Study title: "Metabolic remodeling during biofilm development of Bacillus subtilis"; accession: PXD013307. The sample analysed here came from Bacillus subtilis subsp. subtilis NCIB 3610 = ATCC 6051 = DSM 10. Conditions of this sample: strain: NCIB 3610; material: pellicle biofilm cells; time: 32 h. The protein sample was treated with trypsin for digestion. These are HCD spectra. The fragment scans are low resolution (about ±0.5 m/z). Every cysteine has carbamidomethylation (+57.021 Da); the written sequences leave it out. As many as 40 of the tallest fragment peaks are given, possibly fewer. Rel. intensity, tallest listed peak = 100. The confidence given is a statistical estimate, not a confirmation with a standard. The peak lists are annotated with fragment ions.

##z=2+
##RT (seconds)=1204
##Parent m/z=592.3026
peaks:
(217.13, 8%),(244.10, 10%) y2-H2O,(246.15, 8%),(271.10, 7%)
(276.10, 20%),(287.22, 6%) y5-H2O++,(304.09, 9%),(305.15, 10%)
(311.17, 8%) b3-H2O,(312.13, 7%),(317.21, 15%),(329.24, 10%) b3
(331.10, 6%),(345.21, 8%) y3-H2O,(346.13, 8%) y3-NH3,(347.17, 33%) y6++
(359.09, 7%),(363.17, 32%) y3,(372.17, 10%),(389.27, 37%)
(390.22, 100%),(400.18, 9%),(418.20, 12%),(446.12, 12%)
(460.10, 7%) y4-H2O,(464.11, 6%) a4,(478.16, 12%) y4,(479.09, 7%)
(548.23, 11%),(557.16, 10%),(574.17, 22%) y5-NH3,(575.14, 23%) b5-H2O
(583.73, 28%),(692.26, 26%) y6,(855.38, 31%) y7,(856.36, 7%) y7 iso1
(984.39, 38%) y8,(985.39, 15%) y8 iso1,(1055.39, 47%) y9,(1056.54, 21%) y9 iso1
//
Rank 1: KAEYTIDTSR (confidence 99%)
PTMs: none; Chemical formula: C50H82N14O19; Calculated monoisotopic mass: 1182.5881 Da; Precursor mass error: +2.2 ppm; Intensity explained: 53%; Neutral mass: 1182.591 Da; Stretches of unproven order: T5-I6, T8-R10